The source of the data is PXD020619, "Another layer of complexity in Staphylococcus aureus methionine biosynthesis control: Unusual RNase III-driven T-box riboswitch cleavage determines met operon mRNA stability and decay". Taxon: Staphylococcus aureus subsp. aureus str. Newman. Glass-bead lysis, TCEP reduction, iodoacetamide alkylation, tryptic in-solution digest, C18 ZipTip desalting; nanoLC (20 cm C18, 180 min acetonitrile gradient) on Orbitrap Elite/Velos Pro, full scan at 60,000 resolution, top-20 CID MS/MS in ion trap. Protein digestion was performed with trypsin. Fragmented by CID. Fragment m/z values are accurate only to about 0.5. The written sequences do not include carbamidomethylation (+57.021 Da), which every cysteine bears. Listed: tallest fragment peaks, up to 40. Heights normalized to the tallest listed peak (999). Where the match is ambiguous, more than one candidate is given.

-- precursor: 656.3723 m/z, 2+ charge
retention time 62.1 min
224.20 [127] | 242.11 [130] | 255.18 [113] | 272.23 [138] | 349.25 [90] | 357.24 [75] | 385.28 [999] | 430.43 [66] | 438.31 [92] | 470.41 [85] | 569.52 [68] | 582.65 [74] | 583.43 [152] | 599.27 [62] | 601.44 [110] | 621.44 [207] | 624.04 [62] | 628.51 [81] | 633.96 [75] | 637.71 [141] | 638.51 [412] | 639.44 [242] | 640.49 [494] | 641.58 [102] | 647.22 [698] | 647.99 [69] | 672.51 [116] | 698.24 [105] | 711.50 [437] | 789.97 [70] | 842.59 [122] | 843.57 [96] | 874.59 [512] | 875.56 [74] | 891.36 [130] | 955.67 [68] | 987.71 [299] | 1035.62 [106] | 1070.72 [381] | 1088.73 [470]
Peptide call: SK(+8)TLYAGIIDGR(+10), probability 0.99
Modified residues: a heavy SILAC label on K2 and a heavy SILAC label on R12 | Chemical formula: C45[13C]12H96N10[15N]6O18 | Calculated monoisotopic mass: 1310.7313 Da | Precursor mass error: -1.0 ppm | Matched intensity: 57% | Bond coverage: 8 of 11 | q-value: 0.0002 | Protein match: 5-methyltetrahydropteroyltriglutamate--homocysteine methyltransferase (metE, A6QE38) | Position in protein: 278-289 | Species: Staphylococcus aureus | Measured neutral mass: 1310.730 Da
Peak identities: 224.20: b2 or y2-H2O, 242.11: y2, 357.24: y3, 438.31: b4, 470.41: y4, 583.43: y5 or b5-H2O, 601.44: b5, 640.49: y6, 641.58: y6 iso1, 647.22: precursor-H2O 2+, 672.51: b6, 711.50: y7, 842.59: b8, 874.59: y8, 875.56: y8 iso1, 955.67: b9, 987.71: y9, 1070.72: b10, 1088.73: y10